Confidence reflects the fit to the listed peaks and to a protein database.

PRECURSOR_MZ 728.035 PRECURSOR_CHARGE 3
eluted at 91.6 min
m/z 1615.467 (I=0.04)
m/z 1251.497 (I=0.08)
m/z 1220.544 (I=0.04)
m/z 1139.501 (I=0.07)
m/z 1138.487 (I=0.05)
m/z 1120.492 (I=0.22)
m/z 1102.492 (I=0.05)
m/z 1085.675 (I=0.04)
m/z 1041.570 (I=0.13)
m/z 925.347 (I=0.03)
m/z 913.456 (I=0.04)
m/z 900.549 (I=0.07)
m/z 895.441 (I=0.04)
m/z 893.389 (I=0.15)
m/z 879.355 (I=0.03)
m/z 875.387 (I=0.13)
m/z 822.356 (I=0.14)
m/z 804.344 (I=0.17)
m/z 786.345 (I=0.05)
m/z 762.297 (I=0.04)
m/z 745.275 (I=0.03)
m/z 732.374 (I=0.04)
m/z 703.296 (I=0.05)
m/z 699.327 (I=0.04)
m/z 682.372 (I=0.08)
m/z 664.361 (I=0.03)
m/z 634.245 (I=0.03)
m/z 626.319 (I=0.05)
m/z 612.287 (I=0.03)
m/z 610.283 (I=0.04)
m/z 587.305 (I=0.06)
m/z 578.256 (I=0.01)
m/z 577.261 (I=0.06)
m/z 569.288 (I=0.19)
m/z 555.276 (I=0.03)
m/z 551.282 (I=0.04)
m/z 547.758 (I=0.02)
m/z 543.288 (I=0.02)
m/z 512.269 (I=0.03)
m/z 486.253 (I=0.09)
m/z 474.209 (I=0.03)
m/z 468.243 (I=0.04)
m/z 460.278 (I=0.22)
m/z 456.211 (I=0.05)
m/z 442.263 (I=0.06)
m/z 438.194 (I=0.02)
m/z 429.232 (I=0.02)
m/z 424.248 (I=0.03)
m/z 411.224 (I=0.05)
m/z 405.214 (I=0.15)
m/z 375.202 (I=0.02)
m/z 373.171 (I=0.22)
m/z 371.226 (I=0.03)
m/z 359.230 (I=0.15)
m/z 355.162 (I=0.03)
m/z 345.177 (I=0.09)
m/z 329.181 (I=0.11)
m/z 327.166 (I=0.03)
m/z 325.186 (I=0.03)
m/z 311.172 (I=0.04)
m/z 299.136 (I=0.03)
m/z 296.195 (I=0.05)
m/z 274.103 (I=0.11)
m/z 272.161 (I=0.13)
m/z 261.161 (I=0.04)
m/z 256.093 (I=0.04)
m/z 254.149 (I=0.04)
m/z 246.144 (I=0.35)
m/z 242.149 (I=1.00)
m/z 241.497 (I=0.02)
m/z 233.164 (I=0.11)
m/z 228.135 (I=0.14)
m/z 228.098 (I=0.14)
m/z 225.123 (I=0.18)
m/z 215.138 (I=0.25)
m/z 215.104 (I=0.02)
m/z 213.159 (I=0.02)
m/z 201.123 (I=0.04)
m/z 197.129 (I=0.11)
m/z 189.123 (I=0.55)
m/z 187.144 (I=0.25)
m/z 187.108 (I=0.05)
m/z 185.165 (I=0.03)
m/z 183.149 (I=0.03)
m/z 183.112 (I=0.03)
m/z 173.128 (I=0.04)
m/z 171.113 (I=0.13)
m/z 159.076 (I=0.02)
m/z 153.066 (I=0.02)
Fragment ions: 159.076 (internal-AS); 171.113 (y2-18); 173.128 (internal-TV-28); 183.112 (internal-TV-18); 185.165 (internal-VI-28); 187.108 (internal-DV-28); 187.144 (internal-IT-28); 189.123 (y2); 197.129 (internal-IT-18); 201.123 (internal-TV); 213.159 (internal-VI); 215.104 (internal-DV); 215.138 (internal-IT); 225.123 (b2-17); 228.135 (y3-18); 242.149 (b2); 246.144 (y3); 254.149 (internal-TLG-18); 256.093 (internal-GTD-18); 272.161 (internal-TLG); 274.103 (internal-GTD); 329.181 (internal-TLGG); 345.177 (internal-SGTV); 359.230 (y4); 373.171 (internal-VGTD); 405.214 (b3); 429.232 (internal-TDVI); 442.263 (y5-18); 460.278 (y5); 577.261 (b5); 703.296 (b7-18); 804.344 (b8-18); 822.356 (b8); 875.387 (b9-18); 893.389 (b9); 1120.492 (b12-18); 1138.487 (b12); 1220.544 (b13-17)
Match: IQYGDGSTASGTVGTDVITLGGL - 0.90
Modified residues: none | Formula: C93H152N24O36 | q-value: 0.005 | Source protein: Peptidase A1 domain-containing protein (SMACR_07843, A0A8S8ZLD4) | Neutral mass: 2181.083 Da | Specificity: one end was not made by the enzyme | Residues the ladder does not order: I1-Q2, G4-D5, G6-T8, S10-T12, V13-I18, G22-L23

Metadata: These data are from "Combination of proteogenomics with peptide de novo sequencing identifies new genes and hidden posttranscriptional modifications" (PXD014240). Organism of origin: Sordaria macrospora. Proteolytic enzyme: trypsin.